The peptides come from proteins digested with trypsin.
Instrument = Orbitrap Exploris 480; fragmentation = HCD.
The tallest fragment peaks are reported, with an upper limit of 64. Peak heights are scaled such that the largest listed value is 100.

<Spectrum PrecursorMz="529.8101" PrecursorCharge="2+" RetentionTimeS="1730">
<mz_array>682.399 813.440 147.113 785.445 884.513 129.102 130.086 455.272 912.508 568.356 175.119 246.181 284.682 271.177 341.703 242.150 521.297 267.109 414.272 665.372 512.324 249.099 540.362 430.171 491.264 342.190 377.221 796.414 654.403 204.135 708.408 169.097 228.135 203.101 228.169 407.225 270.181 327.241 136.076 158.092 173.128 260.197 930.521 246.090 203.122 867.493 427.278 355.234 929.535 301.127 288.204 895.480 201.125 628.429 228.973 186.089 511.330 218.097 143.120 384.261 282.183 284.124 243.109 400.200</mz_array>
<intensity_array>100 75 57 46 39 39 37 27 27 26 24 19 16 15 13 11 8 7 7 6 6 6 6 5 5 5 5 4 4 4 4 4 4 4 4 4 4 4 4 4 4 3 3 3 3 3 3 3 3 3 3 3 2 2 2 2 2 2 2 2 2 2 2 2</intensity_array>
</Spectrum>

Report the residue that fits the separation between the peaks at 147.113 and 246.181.
The distance between the peaks is 99.068, which fits the residue mass of valine (V), 99.068.

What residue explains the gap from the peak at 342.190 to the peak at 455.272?
Spacing 113.082 -> leucine or isoleucine (L/I), residue mass 113.084.

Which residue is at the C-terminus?
Residue: lysine (K).

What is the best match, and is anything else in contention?
RANLINMVK (prob. 99%)

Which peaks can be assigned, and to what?
129.102 (y1-H2O); 130.086 (y1-NH3); 147.113 (y1); 218.097 (int. NM-CO); 228.135 (int. NL); 228.169 (y2-H2O); 246.090 (int. NM); 246.181 (y2); 284.682 (b5++); 341.703 (b6++); 342.190 (b3); 377.221 (y3); 407.225 (b7++); 427.278 (a4); 455.272 (b4); 491.264 (y4); 521.297 (p-NH3++); 540.362 (a5); 568.356 (b5); 654.403 (a6); 665.372 (b6-NH3); 682.399 (b6); 785.445 (a7); 796.414 (b7-NH3); 813.440 (b7); 884.513 (a8); 895.480 (b8-NH3); 912.508 (b8)